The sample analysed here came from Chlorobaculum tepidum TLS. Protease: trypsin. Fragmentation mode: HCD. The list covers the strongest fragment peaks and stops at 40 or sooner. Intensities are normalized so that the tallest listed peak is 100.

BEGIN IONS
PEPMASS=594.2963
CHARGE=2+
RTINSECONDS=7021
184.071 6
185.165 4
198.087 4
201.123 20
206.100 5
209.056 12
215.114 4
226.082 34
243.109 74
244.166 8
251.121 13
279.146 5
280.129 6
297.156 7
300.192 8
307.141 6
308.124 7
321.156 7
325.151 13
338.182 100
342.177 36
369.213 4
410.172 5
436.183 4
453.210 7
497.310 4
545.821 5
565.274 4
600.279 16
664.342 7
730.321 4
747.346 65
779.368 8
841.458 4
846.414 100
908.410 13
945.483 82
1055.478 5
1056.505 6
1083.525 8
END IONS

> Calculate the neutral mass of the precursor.
In daltons, 1186.578, from (m/z − 1.00728) × 2.

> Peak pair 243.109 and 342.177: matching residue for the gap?
A difference of 99.068 is observed; it matches valine (V), residue mass 99.068.

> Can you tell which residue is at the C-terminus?
It is arginine (R).

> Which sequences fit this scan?
#1 NQVVFFDYR	99%

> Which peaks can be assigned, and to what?
y2 (338.18), y3 (453.21), y4 (600.28), y5 (747.35), y6 (846.41), y7 (945.48), b2 (243.11), b3 (342.18), y2-17 (321.16), y3-17 (436.18), y5-17 (730.32), b2-17 (226.08), b3-17 (325.15), a2 (215.11), internal FFD (410.17)

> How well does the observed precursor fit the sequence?
Calculation gives m/z 594.2958, hence an error of +0.8 ppm.

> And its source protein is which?
Small ribosomal subunit protein bS18 (rpsR, Q8KAM3), residues 14 to 22.